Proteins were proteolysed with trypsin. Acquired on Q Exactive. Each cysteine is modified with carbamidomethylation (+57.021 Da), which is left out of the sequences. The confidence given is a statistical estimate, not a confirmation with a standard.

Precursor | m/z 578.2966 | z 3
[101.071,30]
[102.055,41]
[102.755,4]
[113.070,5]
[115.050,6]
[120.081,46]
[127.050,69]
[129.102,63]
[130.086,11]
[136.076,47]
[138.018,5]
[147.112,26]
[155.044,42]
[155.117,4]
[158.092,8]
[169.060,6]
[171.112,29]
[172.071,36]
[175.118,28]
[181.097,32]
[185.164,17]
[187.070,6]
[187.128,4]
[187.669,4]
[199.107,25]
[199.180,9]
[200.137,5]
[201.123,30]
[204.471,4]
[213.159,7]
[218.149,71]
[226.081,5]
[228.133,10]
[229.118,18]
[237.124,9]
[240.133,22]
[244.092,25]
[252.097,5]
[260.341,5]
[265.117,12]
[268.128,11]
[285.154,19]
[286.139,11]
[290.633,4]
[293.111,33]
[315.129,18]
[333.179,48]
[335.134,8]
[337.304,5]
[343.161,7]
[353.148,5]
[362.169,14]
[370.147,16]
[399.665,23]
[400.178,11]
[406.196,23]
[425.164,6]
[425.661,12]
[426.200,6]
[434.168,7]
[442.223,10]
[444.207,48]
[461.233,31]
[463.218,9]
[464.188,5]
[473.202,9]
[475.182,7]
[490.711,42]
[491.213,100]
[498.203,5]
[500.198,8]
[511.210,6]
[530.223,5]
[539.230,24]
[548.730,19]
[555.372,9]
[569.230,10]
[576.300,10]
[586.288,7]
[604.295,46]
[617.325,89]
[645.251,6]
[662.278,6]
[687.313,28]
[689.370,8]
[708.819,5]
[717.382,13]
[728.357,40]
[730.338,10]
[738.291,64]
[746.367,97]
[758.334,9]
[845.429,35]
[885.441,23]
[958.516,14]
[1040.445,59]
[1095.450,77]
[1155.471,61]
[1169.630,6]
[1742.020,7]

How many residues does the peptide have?
Its length is 16 residues.

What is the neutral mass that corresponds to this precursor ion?
That works out to 1731.868 Da: (m/z − 1.00728) × 3.

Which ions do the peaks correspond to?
{"Imm-Q": 101.071, "Imm-E": 102.055, "y1-H2O": 129.102, "y1-NH3": 130.086, "Imm-Y": 136.076, "y1": 147.112, "b2-NH3": 155.044, "b2": 172.071, "y2-H2O": 200.137, "y2-NH3": 201.123, "y2": 218.149, "b3-NH3": 252.097, "internal VEG-H2O": 268.128, "internal GVQ": 285.154, "internal VEG": 286.139, "internal QDA": 315.129, "y3": 333.179, "internal VQD": 343.161, "b4-NH3": 353.148, "internal PTY": 362.169, "internal YEL": 406.196, "y4-NH3": 444.207, "y4": 461.233, "internal PTYE": 491.213, "internal PTYEL": 604.295, "y6": 617.325, "b6-NH3": 645.251, "b6": 662.278, "internal PTYELL": 717.382, "y7-H2O": 728.357, "y7": 746.367, "b7-NH3": 758.334, "y8": 845.429, "y9": 958.516}

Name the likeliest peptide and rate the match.
GNPTYELLVEGVQDAK - 0.99

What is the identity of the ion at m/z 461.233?
m/z 461.233: y4, the last 4 residues (QDAK), charge 1+.

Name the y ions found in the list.
y1, y2, y3, y4, y6, y7, y8 and y9.

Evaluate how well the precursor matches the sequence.
The error is 0.0 ppm, given a calculated m/z of 578.2966.